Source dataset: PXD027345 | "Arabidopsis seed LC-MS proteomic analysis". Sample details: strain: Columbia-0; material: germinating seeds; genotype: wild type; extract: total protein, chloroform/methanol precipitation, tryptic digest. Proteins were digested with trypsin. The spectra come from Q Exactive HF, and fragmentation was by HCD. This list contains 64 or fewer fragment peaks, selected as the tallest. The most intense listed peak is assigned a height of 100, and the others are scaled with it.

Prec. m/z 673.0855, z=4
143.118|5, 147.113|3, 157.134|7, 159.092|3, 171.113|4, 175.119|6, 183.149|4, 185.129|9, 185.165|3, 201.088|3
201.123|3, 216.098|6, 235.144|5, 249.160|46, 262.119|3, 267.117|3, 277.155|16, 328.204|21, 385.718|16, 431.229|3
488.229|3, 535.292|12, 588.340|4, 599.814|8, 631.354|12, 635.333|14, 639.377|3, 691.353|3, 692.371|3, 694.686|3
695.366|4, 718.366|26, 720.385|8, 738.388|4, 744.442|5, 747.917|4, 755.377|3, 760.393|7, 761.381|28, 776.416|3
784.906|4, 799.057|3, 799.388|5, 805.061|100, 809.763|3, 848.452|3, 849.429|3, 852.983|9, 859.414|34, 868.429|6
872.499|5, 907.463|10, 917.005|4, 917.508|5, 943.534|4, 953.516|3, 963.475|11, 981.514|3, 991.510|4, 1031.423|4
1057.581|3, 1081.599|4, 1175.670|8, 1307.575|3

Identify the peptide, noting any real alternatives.
1. LYMEARPMEEGLAEAIDDGRIGPR: 0.99

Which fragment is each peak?
143.118 int GL-CO | 157.134 int LA-CO | 171.113 int GL | 175.119 y1 | 185.129 int LA | 201.088 int EA | 249.160 a2 | 277.155 b2 | 328.204 y6++ | 385.718 y7++ | 488.229 b8-NH3++ | 535.292 y10++ | 599.814 y11++ | 635.333 y12++ | 694.686 y19+++ | 718.366 y20+++ | 720.385 y14++ | 761.381 y21+++ | 784.906 y15++ | 805.061 y22+++ | 849.429 y16++ | 859.414 y23+++ | 868.429 y8-NH3 | 963.475 y18++ | 981.514 y9-NH3 | 1307.575 b11
Looks chimeric with: TNANAQINTLAGR, charge 2, m/z 672.35; its peaks: 216.098 b2 | 631.354 y6 | 744.442 y7 | 872.499 y8 | 943.534 y9 | 1057.581 y10